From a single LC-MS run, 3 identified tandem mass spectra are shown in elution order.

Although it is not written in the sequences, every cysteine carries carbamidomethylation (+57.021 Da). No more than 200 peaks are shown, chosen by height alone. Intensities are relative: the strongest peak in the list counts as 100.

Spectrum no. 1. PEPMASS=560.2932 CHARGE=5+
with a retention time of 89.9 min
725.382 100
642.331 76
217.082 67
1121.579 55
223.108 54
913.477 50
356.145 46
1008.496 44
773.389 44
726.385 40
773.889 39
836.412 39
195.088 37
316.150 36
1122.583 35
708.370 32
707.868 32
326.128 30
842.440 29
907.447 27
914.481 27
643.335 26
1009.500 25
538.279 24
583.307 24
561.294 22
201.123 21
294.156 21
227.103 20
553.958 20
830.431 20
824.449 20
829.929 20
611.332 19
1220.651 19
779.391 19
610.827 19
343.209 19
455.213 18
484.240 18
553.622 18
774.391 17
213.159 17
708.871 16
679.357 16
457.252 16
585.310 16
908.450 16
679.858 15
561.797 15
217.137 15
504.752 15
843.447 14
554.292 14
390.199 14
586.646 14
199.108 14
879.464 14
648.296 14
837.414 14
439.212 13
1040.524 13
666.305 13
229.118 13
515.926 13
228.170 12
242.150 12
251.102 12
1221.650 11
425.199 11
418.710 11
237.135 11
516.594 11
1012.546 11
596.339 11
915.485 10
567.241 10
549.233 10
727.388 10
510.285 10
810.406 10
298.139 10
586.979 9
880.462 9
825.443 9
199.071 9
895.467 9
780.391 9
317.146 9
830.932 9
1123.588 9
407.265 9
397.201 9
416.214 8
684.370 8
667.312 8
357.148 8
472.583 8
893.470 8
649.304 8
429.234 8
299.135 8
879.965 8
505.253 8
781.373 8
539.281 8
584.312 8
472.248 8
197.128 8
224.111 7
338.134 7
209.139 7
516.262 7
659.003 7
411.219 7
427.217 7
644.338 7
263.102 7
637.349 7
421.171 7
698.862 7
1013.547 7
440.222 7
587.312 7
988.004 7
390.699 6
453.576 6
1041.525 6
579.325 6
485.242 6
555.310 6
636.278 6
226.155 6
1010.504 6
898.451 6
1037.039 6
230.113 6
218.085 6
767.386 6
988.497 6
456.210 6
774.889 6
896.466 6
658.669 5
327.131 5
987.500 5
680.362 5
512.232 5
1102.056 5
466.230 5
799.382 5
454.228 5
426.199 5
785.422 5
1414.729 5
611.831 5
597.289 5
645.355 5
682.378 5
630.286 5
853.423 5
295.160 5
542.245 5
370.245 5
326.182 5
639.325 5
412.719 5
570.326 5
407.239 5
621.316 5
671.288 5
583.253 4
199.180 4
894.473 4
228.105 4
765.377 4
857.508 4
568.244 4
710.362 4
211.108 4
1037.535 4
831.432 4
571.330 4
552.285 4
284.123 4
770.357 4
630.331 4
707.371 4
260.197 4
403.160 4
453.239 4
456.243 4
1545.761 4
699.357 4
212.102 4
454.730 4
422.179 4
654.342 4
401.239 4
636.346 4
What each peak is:
y3	343.21
y4	457.25
y5	585.31
y6	642.33
y7	779.39
y7 2+	390.20
y8	836.41
y8 2+	418.71
y9	907.45
y9 2+	454.23
y10	1008.50
y10 2+	504.75
y11	1121.58
y12	1220.65
y12 2+	610.83
y13 2+	679.36
y13 3+	453.24
y14	1414.73
y14 2+	707.87
y14 3+	472.25
y15	1545.76
y15 2+	773.39
y15 3+	515.93
y16 2+	829.93
y16 3+	553.62
y17 2+	879.46
y17 3+	586.65
y19 2+	987.50
y19 3+	658.67
y20 2+	1037.04
b3	242.15
b4	370.25
b6	596.34
b7	725.38
b8	824.45
b9 2+	456.24
b10	1040.52
y3-NH3	326.18
y4-NH3	440.22
y11-H2O 2+	552.29
y14-H2O 2+	698.86
b7-H2O	707.37
b9-H2O	893.47
internal GH	195.09
internal SE-H2O	199.07
internal PE-CO	199.11
internal EV-CO	201.12
internal HV-CO	209.14
internal EV-H2O	211.11
internal NP	212.10
internal VI	213.16
internal SE	217.08
internal KP	226.16
internal PE	227.10
internal VK	228.17
internal EV	229.12
internal TAG	230.11
internal HV	237.14
internal GHV	294.16
internal EVS-H2O	298.14
internal EVS	316.15
internal MGH	326.13
internal PEE-H2O	338.13
internal PEE	356.15
internal GHVL	407.24
internal MGHV	425.20
internal SEVI	429.23
internal IMGH	439.21
internal PEEV	455.21
internal KPEE	484.24
internal PEEVS	542.25
internal PEEVSE	671.29
internal SE 13C	218.09
internal PE 13C	228.11
internal GHV 13C	295.16
internal MGH 13C	327.13
internal PEE 13C	357.15
y7 2+ 13C	390.70
internal MGHV 13C	426.20
y13 3+ 13C	453.58
y9 2+ 13C	454.73
y14 3+ 13C	472.58
internal KPEE 13C	485.24
y10 2+ 13C	505.25
y15 3+ 13C	516.26
y15 3+ 13C2	516.59
y16 3+ 13C	553.96
y16 3+ 13C2	554.29
y17 3+ 13C	586.98
y17 3+ 13C2	587.31
y12 2+ 13C	611.33
y12 2+ 13C2	611.83
y6 13C	643.34
y6 13C2	644.34
y19 3+ 13C	659.00
y13 2+ 13C	679.86
y13 2+ 13C2	680.36
y14-H2O 2+ 13C	699.36
y14 2+ 13C	708.37
y14 2+ 13C2	708.87
b7 13C	726.39
b7 13C2	727.39
y15 2+ 13C	773.89
y15 2+ 13C2	774.39
y15 2+ 13C3	774.89
y7 13C	780.39
y16 2+ 13C	830.43
y16 2+ 13C2	830.93
y16 2+ 13C3	831.43
y8 13C	837.41
y17 2+ 13C	879.97
y17 2+ 13C2	880.46
b9-H2O 13C	894.47
y9 13C	908.45
y19 2+ 13C	988.00
y10 13C	1009.50
y10 13C2	1010.50
y20 2+ 13C	1037.54
b10 13C	1041.53
y11 13C	1122.58
y11 13C2	1123.59
y12 13C	1221.65
Top candidate: AAVKPEEVSEVIMGHVLTAGHGQNPAR [0.99]
Modified residues: none; Precursor mass error: -1.6 ppm; Bonds covered: 21 of 26; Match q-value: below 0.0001

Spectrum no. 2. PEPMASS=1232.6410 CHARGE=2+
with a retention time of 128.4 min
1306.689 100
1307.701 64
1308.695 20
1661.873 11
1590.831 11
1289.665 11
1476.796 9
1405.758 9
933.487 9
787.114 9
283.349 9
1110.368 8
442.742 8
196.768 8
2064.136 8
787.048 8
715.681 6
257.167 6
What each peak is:
y8	933.49
y11	1306.69
y12	1405.76
y13	1476.80
y14	1590.83
y15	1661.87
y11-NH3	1289.67
y11 13C	1307.70
y11 13C2	1308.70
Top candidate: ALAAGFGTNANAVPYLNQNFAALR [0.90]
Modified residues: none; Precursor mass error: +0.6 ppm; Bonds covered: 6 of 23; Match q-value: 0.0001

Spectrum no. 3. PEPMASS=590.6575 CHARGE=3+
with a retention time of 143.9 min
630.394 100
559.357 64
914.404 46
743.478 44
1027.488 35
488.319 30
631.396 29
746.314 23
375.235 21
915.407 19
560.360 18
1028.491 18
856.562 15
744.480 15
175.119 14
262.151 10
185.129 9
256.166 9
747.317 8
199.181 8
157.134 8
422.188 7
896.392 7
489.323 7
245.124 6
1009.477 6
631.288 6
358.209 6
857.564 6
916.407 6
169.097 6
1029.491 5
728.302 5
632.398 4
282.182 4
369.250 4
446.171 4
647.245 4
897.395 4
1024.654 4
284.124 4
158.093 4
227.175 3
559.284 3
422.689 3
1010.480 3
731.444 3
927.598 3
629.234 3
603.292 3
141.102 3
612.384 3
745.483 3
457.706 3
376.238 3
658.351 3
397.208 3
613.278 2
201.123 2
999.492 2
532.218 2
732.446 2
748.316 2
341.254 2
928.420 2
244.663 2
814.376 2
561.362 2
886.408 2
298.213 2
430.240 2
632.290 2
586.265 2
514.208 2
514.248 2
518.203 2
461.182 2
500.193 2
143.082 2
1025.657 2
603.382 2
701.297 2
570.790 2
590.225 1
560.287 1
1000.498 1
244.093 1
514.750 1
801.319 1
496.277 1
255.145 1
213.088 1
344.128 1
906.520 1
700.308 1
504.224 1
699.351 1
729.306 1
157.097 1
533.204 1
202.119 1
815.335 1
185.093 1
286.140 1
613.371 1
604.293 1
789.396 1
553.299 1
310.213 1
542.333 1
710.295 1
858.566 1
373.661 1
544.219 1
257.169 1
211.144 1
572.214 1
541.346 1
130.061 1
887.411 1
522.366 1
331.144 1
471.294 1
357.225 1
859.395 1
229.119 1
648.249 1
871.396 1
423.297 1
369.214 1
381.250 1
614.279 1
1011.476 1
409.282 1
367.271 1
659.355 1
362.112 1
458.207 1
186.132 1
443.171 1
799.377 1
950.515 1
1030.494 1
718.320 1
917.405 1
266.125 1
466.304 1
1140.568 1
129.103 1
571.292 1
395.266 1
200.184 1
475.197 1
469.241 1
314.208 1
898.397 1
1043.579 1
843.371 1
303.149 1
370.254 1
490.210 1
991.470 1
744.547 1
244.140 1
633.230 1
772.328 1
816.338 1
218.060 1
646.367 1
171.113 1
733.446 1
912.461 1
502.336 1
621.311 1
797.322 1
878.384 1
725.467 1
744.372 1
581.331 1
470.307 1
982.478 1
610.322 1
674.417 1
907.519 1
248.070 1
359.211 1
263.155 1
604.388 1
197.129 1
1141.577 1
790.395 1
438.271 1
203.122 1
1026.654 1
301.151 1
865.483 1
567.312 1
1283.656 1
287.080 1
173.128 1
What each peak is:
y1	175.12
y2	262.15
y3	375.24
y4	488.32
y4 2+	244.66
y5	559.36
y6	630.39
y7	743.48
y8	856.56
y9	927.60
y10	1024.65
b2	157.10
b4	301.15
b5	461.18
b6	518.20
b7	631.29
b8	746.31
b9	843.37
b10	914.40
b11	1027.49
b12	1140.57
y1-NH3	158.09
y2-H2O	244.14
y2-NH3	245.12
y3-H2O	357.23
y3-NH3	358.21
y4-H2O	470.31
y4-NH3	471.29
y5-H2O	541.35
y5-NH3	542.33
y6-H2O	612.38
y6-NH3	613.37
y7-H2O	725.47
b5-H2O	443.17
b6-H2O	500.19
b7-H2O	613.28
b8-H2O	728.30
b10-H2O	896.39
b11-H2O	1009.48
a2	129.10
a6	490.21
a7	603.29
a8	718.32
a10	886.41
a11	999.49
internal PA-CO	141.10
internal AA	143.08
internal AL-CO	157.13
internal PA	169.10
internal GI	171.11
internal IS-CO	173.13
internal DP-CO	185.09
internal AL	185.13
internal LI-CO	199.18
internal IS	201.12
internal DP	213.09
internal CG	218.06
internal LI	227.18
internal ID	229.12
internal SC	248.07
internal IAA	256.17
internal PAL	282.18
internal DPA	284.12
internal GID	286.14
internal ALI	298.21
internal IIS	314.21
internal CGI	331.14
internal GGSC	362.11
internal ALIA	369.25
internal PALI	395.27
internal IDPA	397.21
internal CGID	446.17
internal PALIA	466.30
internal AL 13C	186.13
internal LI-CO 13C	200.18
internal IAA 13C	257.17
y2 13C	263.16
y3-NH3 13C	359.21
internal ALIA 13C	370.25
y3 13C	376.24
y4 13C	489.32
y5 13C	560.36
y5 13C2	561.36
a7 13C	604.29
b7-H2O 13C	614.28
y6 13C	631.40
b7 13C	632.29
y6 13C2	632.40
b8-H2O 13C	729.31
y7 13C	744.48
y7 13C2	745.48
b8 13C	747.32
b8 13C2	748.32
y8 13C	857.56
y8 13C2	858.57
a10 13C	887.41
b10-H2O 13C	897.40
b10-H2O 13C2	898.40
b10 13C	915.41
b10 13C2	916.41
b10 13C3	917.41
a11 13C	1000.50
b11-H2O 13C	1010.48
b11-H2O 13C2	1011.48
y10 13C	1025.66
y10 13C2	1026.65
b11 13C	1028.49
b11 13C2	1029.49
b11 13C3	1030.49
b12 13C	1141.58
Top candidate: VGGSCGIDPALIAAIISR [0.99]
Modified residues: only the fixed ones; Precursor mass error: +0.1 ppm; Bonds covered: 15 of 17; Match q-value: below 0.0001

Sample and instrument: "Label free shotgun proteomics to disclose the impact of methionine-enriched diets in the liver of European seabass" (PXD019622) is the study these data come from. Organism: Dicentrarchus labrax. Recorded for this sample: material: liver; time: 85 days of feeding. enzyme=trypsin. Instrument of acquisition: Q Exactive.